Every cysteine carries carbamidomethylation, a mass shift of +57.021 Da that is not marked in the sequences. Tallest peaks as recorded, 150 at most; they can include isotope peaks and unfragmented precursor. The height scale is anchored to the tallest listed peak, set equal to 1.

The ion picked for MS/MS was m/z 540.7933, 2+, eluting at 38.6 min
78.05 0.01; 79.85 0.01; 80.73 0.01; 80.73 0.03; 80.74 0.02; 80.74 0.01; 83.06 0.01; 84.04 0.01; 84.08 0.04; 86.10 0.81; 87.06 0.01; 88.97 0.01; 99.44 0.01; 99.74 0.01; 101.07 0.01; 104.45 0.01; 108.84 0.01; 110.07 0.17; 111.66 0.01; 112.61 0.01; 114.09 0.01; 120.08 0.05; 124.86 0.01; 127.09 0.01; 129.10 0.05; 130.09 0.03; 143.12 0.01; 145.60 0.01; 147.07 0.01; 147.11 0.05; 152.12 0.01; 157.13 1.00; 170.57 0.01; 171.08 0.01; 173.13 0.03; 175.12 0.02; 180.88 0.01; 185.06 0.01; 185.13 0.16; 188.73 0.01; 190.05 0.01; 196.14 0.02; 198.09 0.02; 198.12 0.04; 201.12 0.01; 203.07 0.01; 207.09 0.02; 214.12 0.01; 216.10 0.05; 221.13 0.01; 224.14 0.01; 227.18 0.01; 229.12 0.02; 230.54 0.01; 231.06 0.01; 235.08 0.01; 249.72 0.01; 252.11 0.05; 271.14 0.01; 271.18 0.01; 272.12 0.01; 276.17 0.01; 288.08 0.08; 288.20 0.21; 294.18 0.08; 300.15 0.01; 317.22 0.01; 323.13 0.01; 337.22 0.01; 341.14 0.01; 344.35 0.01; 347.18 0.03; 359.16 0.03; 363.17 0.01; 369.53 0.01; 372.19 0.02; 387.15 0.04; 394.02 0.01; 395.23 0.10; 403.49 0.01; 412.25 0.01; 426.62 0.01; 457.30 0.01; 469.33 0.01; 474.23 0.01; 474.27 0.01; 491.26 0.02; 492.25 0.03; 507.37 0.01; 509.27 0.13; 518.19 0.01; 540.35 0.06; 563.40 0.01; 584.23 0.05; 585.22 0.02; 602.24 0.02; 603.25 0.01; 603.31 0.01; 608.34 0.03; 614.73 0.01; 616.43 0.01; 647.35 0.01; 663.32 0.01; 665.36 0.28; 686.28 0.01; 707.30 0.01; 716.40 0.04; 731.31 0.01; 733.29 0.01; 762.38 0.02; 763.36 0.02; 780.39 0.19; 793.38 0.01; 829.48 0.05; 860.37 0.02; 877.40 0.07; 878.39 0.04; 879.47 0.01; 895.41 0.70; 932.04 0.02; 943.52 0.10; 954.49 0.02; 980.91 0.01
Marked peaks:
immonium E-H2O	84.04
immonium L/I	86.10
immonium N	87.06
immonium H	110.07
y1	175.12
b2-NH3	235.08
b2	252.11
y2-NH3	271.18
y2	288.20
b3-H2O	347.18
y4	474.27
y5	603.31
y6	716.40
b7	793.38
y7	829.48
y8	943.52
Possible peptides: {"HNLLEADIR": "99%"}
Mods: none; Formula: C46H77N15O15; Share of listed intensity explained: 27%; Bonds covered: 7 of 8; From protein: Spectrin beta chain (A0A3Q0KNV9); Location: 569-577; Observed mass: 1079.572 Da; Order not fixed by the main ion series: A6-D7
Likely co-fragmented peptide: AIDDGVNTFK (2+, m/z 540.27): y1 147.11, b2 185.13, y2 294.18, b3 300.15, y3 395.23, y4 509.27, y5 608.34, y6 665.36, y7 780.39, y8 895.41

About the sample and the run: Sample organism: Schistosoma mansoni. Recorded for this sample: material: esophageal fragment of adult worm; time: adult, 45 days after mouse infection. Digestion of the proteins employed trypsin. Data acquired on Q Exactive HF.